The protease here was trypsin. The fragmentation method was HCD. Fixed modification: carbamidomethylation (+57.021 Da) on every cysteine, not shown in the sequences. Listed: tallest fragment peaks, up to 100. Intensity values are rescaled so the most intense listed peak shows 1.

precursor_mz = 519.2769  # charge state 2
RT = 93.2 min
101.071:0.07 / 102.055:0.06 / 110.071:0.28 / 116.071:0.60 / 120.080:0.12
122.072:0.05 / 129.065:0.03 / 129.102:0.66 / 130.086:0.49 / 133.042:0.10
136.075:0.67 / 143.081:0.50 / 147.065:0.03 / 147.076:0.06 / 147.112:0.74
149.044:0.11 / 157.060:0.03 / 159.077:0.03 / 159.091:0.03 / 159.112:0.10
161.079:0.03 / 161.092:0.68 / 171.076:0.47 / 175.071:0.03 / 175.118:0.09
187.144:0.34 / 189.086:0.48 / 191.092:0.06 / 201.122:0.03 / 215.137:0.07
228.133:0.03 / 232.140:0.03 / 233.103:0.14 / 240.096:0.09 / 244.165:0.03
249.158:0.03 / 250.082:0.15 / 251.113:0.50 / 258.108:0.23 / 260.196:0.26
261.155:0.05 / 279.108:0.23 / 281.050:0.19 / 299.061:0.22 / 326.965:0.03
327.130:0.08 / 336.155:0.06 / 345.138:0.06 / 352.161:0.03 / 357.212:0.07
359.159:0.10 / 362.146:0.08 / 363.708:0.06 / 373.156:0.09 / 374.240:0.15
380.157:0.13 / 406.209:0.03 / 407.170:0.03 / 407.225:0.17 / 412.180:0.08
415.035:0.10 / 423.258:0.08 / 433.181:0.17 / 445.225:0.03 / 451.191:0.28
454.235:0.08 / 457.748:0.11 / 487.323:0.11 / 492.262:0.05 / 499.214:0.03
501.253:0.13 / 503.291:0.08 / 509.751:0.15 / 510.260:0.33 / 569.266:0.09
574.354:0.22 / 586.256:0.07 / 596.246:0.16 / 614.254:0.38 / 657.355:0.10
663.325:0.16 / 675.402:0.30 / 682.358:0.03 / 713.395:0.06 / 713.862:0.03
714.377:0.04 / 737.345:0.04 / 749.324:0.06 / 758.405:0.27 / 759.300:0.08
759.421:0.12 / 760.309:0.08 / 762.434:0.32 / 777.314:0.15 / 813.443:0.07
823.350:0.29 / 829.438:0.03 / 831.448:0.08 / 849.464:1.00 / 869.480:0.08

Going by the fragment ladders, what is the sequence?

With m/z 519.2769 and charge 2+, the precursor has a neutral mass of 1036.539 Da.

y series (read from the C-terminus; start 19.018, water plus a proton):
y1 147.112: +128.094 = K
y2 260.196: +113.084 = L/I
y3 374.240: +114.044 = N
y4 487.323: +113.083 = L/I
y5 574.354: +87.031 = S
y6 675.402: +101.048 = T
y7 762.434: +87.032 = S
y8 849.464: +87.030 = S
Remainder from the last y ion to MH+: 188.08 = perhaps S + T (order unknown)

These singly charged ions give only part of the sequence: (188.08 Da)SSTSLNLK. Each L may be isoleucine.

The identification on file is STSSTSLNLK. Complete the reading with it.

ST weighs 188.080, for the gap of 188.08.
Its calculated mass is 1036.540 Da, and the precursor gives 1036.539.

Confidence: firm
Peak annotations: y(1) 147.112 | y(2) 260.196 | y(3) 374.240 | y(4) 487.323 | y(5) 574.354 | y(6) 675.402 | y(7) 762.434 | y(8) 849.464 | b(2) 189.086 | y(1)-H2O 129.102 | y(1)-NH3 130.086 | y(3)-NH3 357.212 | y(8)-H2O 831.448 | b(2)-H2O 171.076 | b(3)-H2O 258.108 | b(4)-H2O 345.138 | a(2) 161.092